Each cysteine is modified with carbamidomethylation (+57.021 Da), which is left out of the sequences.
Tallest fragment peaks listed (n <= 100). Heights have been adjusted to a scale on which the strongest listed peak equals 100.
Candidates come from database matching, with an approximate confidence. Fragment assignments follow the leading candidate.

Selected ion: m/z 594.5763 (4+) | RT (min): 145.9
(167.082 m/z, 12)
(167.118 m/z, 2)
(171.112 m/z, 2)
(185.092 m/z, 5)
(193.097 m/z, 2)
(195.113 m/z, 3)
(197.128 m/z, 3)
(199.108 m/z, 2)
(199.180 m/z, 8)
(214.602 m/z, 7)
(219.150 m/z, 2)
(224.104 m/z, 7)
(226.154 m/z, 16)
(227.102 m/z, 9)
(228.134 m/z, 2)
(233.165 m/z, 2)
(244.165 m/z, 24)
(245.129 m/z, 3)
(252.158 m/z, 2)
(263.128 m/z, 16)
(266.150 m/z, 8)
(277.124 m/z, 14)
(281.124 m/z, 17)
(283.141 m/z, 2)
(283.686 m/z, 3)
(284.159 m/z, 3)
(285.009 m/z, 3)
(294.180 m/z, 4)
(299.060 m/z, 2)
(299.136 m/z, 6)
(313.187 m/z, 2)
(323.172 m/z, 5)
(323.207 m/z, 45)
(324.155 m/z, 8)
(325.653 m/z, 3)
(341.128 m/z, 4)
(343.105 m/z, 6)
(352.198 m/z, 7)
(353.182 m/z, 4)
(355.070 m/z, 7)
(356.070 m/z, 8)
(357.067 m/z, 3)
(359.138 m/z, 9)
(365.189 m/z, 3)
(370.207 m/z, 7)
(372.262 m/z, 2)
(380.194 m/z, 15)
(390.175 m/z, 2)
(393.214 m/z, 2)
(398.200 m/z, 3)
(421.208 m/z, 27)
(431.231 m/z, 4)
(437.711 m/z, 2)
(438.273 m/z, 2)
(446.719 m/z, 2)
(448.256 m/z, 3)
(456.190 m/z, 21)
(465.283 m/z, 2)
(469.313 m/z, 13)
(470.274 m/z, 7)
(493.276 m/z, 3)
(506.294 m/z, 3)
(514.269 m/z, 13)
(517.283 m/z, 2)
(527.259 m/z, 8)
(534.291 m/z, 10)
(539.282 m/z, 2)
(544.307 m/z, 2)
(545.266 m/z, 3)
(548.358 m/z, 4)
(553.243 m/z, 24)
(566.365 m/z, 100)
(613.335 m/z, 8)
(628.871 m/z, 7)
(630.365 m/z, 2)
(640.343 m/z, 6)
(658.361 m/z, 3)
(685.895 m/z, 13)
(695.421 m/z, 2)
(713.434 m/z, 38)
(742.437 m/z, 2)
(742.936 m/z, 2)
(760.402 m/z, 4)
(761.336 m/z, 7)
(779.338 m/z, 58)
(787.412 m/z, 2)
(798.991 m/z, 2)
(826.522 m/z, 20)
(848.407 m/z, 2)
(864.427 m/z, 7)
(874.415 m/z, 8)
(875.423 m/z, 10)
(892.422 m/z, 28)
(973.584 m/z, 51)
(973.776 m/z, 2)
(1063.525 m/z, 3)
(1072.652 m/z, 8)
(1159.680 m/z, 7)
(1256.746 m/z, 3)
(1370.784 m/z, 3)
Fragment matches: 244.165: y2, 372.262: y3, 469.313: y4, 566.365: y5, 283.686: y5²⁺, 713.434: y6, 826.522: y7, 973.584: y8, 1072.652: y9, 1159.680: y10, 1256.746: y11, 628.871: y11²⁺, 1370.784: y13, 685.895: y13²⁺, 742.437: y14²⁺, 199.108: b2, 359.138: b3, 456.190: b4, 553.243: b5, 779.338: b7, 892.422: b8, 226.154: y2-H2O, 341.128: b3-H2O, 761.336: b7-H2O, 874.415: b8-H2O, 171.112: a2, 864.427: a8, 167.082: int PS-H2O, 167.118: int PP-CO, 185.092: int PS, 195.113: int PP, 227.102: int PE, 228.134: int LGG, 245.129: int FP, 266.150: int PSV-H2O, 284.159: int PSV, 299.136: int GGPS, 323.207: int PPK, 324.155: int PPE, 421.208: int PPPE, 431.231: int PSVF, 470.274: int FPPK, 534.291: int PPPEL, 742.936: y14²⁺+i
Top candidate: PTCPPPELLGGPSVFIFPPKPK
Confidence: secure, 99%
Mods: only the fixed ones
Cleavages seen: 17 of 21
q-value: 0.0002
Observed mass: 2374.276 Da

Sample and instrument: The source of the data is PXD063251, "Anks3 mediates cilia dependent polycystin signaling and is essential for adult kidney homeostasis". Species sampled: Mus musculus. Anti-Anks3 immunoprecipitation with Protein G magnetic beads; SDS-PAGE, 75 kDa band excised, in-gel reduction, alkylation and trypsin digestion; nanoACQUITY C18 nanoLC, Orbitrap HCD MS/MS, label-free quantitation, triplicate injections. Experimental condition: strain: Pkd1 flox/flox; Pax8rtTA; TetOCre; material: primary kidney cell culture; extract: anti-Anks3 immunoprecipitate, 75 kDa gel band. Digestion: trypsin. Measurements were performed with Q Exactive Plus as the instrument.